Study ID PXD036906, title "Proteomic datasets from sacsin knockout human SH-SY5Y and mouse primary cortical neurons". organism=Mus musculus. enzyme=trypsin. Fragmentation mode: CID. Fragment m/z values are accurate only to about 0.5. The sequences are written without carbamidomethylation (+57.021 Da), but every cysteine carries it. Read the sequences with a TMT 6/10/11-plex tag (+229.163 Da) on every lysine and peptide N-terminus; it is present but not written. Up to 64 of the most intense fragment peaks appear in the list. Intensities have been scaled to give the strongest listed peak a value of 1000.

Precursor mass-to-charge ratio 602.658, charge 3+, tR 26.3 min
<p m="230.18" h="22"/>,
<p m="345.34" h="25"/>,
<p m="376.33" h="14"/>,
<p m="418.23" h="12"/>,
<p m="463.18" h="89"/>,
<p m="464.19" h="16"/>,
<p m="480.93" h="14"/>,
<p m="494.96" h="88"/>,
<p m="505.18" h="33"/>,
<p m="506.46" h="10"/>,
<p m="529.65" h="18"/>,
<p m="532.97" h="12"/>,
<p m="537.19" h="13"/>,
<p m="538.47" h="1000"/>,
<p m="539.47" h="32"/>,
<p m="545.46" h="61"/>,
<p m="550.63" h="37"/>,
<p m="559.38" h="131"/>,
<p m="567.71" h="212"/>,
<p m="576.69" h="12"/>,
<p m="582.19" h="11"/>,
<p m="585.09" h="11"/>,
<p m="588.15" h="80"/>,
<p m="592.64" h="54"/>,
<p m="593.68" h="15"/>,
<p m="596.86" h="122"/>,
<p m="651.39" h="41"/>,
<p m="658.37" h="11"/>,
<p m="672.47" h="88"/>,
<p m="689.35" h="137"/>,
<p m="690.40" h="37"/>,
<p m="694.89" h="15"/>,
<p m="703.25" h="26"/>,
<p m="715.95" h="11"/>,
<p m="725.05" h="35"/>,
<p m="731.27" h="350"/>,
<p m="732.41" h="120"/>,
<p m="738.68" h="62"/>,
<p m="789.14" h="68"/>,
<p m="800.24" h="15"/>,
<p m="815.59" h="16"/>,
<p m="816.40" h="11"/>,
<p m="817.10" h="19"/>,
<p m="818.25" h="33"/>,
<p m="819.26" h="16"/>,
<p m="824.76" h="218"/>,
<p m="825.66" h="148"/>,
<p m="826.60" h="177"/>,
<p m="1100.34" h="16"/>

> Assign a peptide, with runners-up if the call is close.
TSSPETREPESK (secure, 99%)

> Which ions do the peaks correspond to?
y(4)++ 345.34
y(2) 463.18
y(2) isotope 464.19
b(7)++ 494.96
b(3) 505.18
y(7)++ 538.47
b(8)++ 559.38
precursor-H2O+++ 596.86
y(9)++ 651.39
b(10)++ 672.47
y(4) 689.35
y(4) isotope 690.40
a(5) 703.25
b(5) 731.27
b(5) isotope 732.41
y(5) 818.25
y(5) isotope 819.26